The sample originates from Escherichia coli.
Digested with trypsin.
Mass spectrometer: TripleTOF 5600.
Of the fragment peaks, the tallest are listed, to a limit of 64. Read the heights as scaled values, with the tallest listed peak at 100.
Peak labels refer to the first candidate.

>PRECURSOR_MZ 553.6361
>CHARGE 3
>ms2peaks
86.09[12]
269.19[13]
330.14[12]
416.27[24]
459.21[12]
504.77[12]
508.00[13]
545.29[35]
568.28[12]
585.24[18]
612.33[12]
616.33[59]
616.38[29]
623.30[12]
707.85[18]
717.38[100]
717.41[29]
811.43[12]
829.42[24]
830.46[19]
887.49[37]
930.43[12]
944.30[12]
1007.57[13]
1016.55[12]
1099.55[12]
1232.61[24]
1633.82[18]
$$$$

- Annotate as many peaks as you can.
  y3	416.27
y4	545.29
y6	717.38
y7	830.46
y8	887.49
y9	1016.55
y11	1232.61
b8	829.42
y13-H2O²⁺	707.85
b8-H2O	811.43
internal-IDTE	459.21
immonium L/I	86.09

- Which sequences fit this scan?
  1. ILSIDTEGLTAEQIR: 0.99

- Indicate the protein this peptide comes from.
  Putative selenoprotein YdfZ (ydfZ, P64465), residues 28 to 42.

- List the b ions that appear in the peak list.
  b8.

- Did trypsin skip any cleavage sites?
  The peptide contains none.

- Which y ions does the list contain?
  y3, y4, y6, y7, y8, y9 and y11.